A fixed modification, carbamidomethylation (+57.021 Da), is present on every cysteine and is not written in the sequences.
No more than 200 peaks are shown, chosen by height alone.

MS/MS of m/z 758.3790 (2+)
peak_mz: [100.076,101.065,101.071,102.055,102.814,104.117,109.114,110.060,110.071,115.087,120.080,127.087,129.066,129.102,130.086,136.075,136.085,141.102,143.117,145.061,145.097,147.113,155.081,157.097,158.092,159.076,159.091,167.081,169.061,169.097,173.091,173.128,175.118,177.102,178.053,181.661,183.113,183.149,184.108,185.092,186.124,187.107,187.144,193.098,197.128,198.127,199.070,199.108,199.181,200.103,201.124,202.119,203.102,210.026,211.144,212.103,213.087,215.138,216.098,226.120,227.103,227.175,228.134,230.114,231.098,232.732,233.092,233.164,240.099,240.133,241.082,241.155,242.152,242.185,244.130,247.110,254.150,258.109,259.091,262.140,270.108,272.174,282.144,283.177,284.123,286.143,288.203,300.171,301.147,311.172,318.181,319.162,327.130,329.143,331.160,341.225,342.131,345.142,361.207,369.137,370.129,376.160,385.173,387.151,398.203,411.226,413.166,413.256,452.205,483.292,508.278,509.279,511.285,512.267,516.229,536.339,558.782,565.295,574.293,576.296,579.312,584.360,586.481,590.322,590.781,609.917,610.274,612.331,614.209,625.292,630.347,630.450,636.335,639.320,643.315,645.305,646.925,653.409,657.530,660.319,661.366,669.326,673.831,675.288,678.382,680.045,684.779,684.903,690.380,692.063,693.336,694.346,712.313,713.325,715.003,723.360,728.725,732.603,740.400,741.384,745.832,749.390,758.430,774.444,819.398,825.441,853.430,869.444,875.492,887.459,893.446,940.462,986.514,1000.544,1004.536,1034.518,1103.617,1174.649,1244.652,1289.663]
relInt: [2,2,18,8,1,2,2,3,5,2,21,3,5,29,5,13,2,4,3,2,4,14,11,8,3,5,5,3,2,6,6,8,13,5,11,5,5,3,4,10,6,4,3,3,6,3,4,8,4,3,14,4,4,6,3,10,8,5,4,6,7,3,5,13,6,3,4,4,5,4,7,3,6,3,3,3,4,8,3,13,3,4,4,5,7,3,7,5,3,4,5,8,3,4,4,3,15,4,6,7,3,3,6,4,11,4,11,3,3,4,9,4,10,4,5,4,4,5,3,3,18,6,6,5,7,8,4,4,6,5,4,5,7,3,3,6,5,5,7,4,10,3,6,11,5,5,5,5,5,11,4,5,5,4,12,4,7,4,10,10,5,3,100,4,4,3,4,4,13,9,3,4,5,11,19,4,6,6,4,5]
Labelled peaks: {"175.118": "y1", "590.322": "y6", "661.366": "y7", "774.444": "y8", "875.492": "y9", "1004.536": "y10", "1103.617": "y11", "1174.649": "y12", "1289.663": "y13", "227.103": "b2", "342.131": "b3", "413.166": "b4", "158.092": "y1-NH3", "986.514": "y10-H2O", "579.312": "y12-NH3 2+", "636.335": "y13-H2O 2+", "199.108": "a2", "385.173": "a4", "749.390": "parent-H2O 2+", "102.055": "imm E"}
Candidate sequences:
1. PEDAVETLAGSLGTR (confidence 0.90)
Molecular formula: C63H106N18O25; Calculated monoisotopic mass: 1514.7577 Da; Intensity explained: 15%; Cleavages seen: 9 of 14; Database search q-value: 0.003; Order not fixed by the main ion series: P1-E2, G10-T14

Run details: Sample organism: Mus musculus. Recorded for this sample: material: keratinocytes; genotype: Cre-inducible TurboID-MAP3K1 transgenic. For digestion, trypsin was used. Instrument used: Orbitrap Eclipse. Fragmentation used: HCD.